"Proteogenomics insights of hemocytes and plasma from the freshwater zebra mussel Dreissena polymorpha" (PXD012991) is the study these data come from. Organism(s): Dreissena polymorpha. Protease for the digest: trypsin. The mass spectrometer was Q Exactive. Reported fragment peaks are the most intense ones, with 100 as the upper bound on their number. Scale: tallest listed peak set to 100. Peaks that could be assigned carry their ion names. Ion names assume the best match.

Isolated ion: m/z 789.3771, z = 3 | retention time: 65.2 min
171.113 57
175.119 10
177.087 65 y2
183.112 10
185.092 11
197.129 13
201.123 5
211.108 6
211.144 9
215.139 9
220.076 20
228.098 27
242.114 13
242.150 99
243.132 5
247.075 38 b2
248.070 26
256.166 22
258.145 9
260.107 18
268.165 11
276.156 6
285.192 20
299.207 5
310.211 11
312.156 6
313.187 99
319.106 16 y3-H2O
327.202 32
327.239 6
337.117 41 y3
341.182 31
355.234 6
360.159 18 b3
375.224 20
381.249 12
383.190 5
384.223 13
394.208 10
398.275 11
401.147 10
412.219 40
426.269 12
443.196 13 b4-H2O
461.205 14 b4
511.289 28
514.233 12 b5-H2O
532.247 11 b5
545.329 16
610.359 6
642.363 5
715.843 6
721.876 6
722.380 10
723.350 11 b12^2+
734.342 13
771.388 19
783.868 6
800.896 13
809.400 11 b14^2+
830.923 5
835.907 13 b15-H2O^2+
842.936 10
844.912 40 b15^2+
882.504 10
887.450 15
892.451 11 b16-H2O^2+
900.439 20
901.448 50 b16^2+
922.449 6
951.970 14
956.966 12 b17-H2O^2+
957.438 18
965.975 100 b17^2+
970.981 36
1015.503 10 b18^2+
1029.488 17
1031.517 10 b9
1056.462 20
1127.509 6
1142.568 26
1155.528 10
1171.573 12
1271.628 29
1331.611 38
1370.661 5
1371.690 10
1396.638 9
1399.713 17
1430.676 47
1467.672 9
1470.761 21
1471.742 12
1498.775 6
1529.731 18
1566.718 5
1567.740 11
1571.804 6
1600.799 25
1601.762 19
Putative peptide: MDLTAKELEEERATALEVC(+57.02)SA
Certainty: confident
Could also be: nothing close
Modified residues: carbamidomethylation on C19
Chemical formula: C97H164N26O38S2
Mass error: -2.0 ppm
Explained intensity: 26%
Backbone bonds with an ion: 12 of 20
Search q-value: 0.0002
Precursor neutral mass: 2365.109 Da
Residues the ladder does not order: M1-D2, K6-E9, E10-R12, A13-T14, S20-A21
Probable second peptide in the scan: AVAALPSGVAVVC(+57.02)C(+57.02)ESHIAVVEK (3+), giving 171.113: b2 | 242.150: b3 | 276.156: y2 | 313.187: b4 | 375.224: y3 | 426.269: b5 | 545.329: y5 | 610.359: b7 | 882.504: y8 | 1171.573: y10 | 1331.611: y11 | 1430.676: y12